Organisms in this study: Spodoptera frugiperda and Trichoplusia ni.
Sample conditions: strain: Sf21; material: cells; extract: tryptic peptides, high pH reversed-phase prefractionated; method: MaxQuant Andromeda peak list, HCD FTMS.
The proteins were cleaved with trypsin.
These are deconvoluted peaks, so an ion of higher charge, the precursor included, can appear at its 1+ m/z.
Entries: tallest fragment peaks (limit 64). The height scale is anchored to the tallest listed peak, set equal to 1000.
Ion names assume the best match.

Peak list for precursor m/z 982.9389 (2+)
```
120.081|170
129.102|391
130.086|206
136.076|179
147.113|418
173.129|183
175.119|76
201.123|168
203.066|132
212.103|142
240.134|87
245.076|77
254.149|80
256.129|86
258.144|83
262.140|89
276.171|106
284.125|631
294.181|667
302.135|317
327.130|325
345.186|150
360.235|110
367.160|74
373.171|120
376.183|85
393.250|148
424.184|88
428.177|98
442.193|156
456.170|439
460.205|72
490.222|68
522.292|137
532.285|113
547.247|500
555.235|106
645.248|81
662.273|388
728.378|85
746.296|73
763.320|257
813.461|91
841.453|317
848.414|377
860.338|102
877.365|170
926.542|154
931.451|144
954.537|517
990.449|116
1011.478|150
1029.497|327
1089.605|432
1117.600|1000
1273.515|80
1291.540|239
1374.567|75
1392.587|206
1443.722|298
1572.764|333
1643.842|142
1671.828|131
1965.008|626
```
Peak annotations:
147.113 y1
262.140 y2
376.183 y3
490.222 y4
547.247 y5
662.273 y6
763.320 y7
877.365 y8
990.449 y9
1291.540 y12
1392.587 y13
203.066 b2
302.135 b3
373.171 b4
460.205 b5
129.102 y1-H2O
130.086 y1-NH3
645.248 y6-NH3
746.296 y7-NH3
860.338 y8-NH3
1374.567 y13-H2O
284.125 b3-H2O
442.193 b5-H2O
240.134 SVA-H2O internal
258.144 SVA internal
Call: DSVASLTGDELNTN(deam)GNNDK (confidence 0.99)
Mods: deamidation on N14 | Chemical formula: C77H125N23O37 | Theoretical neutral mass: 1963.8607 Da | Mass error: +1.3 ppm | Explained intensity: 36% | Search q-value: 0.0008 | Protein's organism: Spodoptera frugiperda | Observed mass: 1963.863 Da